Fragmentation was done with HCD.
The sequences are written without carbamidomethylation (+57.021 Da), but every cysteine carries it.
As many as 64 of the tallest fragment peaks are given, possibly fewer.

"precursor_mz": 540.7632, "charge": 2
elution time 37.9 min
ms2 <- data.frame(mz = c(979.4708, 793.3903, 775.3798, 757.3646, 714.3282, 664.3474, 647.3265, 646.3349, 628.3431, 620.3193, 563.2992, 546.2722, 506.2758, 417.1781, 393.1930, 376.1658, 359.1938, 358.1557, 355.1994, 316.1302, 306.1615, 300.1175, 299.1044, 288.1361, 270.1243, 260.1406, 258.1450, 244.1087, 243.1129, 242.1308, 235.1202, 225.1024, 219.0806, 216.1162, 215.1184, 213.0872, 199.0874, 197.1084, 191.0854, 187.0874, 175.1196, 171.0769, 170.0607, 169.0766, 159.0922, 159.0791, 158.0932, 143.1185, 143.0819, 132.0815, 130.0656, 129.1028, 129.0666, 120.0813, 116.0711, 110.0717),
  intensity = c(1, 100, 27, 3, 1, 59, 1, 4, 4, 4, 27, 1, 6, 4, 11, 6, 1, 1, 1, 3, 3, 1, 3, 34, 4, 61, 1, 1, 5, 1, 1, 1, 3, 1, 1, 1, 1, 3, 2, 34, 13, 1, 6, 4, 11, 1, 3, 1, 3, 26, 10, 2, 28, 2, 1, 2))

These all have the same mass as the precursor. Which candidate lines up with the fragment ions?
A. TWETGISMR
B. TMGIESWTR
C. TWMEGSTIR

A, sequence TWETGISMR. Per candidate, the matched b and y ions number 10 for A, 2 for B and 4 for C.

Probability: 99%
Peak assignments:
| m/z | ion |
|---|---|
| 175.12 | y1 |
| 306.16 | y2 |
| 393.19 | y3 |
| 506.28 | y4 |
| 563.30 | y5 |
| 664.35 | y6 |
| 793.39 | y7 |
| 979.47 | y8 |
| 288.14 | b2 |
| 417.18 | b3 |
| 158.09 | y1-NH3 |
| 376.17 | y3-NH3 |
| 546.27 | y5-NH3 |
| 646.33 | y6-H2O |
| 647.33 | y6-NH3 |
| 775.38 | y7-H2O |
| 270.12 | b2-H2O |
| 260.14 | a2 |
| 191.09 | internal-SM-CO |
| 219.08 | internal-SM |
| 258.15 | internal-GIS |
| 316.13 | internal-WE |
| 359.19 | internal-TGIS |
| 159.09 | imm. W |